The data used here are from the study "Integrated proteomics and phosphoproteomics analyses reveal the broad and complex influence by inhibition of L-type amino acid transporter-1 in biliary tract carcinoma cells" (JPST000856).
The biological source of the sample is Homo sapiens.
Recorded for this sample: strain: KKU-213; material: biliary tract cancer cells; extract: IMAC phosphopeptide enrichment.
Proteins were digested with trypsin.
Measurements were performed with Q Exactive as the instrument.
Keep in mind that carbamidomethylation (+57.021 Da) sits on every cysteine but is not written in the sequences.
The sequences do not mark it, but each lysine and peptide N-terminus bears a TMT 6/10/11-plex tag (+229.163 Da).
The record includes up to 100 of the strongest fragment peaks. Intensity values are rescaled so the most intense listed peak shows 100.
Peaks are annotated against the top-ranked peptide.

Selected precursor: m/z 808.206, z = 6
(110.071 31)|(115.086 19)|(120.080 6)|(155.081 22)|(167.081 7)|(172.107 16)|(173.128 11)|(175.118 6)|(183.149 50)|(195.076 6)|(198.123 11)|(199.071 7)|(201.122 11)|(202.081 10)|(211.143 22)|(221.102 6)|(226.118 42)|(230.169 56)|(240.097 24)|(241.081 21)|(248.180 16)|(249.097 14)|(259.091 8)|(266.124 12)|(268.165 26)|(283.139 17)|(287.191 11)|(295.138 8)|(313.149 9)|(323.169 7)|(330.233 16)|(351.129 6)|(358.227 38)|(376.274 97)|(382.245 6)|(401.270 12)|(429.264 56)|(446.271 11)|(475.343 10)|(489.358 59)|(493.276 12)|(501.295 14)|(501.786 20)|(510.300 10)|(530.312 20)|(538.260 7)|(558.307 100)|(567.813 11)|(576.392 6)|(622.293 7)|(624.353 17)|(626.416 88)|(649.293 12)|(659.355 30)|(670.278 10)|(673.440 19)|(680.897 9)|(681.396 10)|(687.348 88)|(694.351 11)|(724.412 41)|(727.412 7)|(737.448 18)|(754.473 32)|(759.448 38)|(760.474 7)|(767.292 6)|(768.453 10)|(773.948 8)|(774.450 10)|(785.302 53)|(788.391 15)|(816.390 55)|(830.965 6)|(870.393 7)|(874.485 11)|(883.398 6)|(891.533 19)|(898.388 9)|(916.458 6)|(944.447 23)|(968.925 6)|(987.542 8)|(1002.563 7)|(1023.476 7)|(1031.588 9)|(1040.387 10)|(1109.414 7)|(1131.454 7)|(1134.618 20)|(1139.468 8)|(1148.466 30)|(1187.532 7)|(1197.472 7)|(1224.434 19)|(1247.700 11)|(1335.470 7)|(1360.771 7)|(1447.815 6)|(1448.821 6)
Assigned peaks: 110.071 (H immonium) | 155.081 (int(GP)) | 173.128 (int(SL-CO)) | 183.149 (int(IP-CO)) | 198.123 (int(PQ-CO)) | 201.122 (int(SL)) | 202.081 (int(SN)) | 211.143 (int(IP)) | 226.118 (int(PQ)) | 230.169 (intact tag) | 241.081 (int(EE-H2O)) | 259.091 (int(EE)) | 266.124 (int(QH)) | 268.165 (int(PLG)) | 283.139 (int(GPQ)) | 287.191 (b1) | 295.138 (int(PQS-H2O)) | 313.149 (int(PQS)) | 330.233 (a2) | 358.227 (b2) | 376.274 (y1) | 401.270 (a3) | 429.264 (b3) | 446.271 (y5 2+) | 489.358 (y2) | 493.276 (int(PLGPQ)) | 501.786 (y6-NH3 2+) | 510.300 (y6 2+) | 530.312 (a4) | 558.307 (b4) | 567.813 (y7 2+) | 624.353 (y8 2+) | 626.416 (y3) | 659.355 (a5) | 670.278 (int(PRGDED)) | 680.897 (y9 2+) | 681.396 (y9 2+ 13C) | 687.348 (b5) | 724.412 (y10 2+) | 737.448 (y4-NH3) | 754.473 (y4) | 773.948 (y11 2+) | 774.450 (y11 2+ 13C) | 788.391 (a6) | 816.390 (b6) | 830.965 (y12 2+) | 874.485 (y13 2+) | 891.533 (y5) | 916.458 (a7) | 944.447 (b7) | 1002.563 (y6-NH3) | 1134.618 (y7) | 1187.532 (b9) | 1247.700 (y8) | 1447.815 (y10) | 1448.821 (y10 13C)
Best match: GAAEEEQQDS(ph)GS(ph)EPRGDEDDIPLGPQSNVSLLDQHQHLK 85%; GAAEEEQQDS(ph)GSEPRGDEDDIPLGPQS(ph)NVSLLDQHQHLK 5%
The site of the modification is ambiguous.
Explained intensity: 73% | Cleavages seen: 21 of 38 | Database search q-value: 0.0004 | Source protein: Probable ATP-dependent RNA helicase DDX41 (DDX41, Q9UJV9) | Location: 57-95 | Taxon: Homo sapiens | Order not fixed by the main ion series: Q8-D9, S10-Q26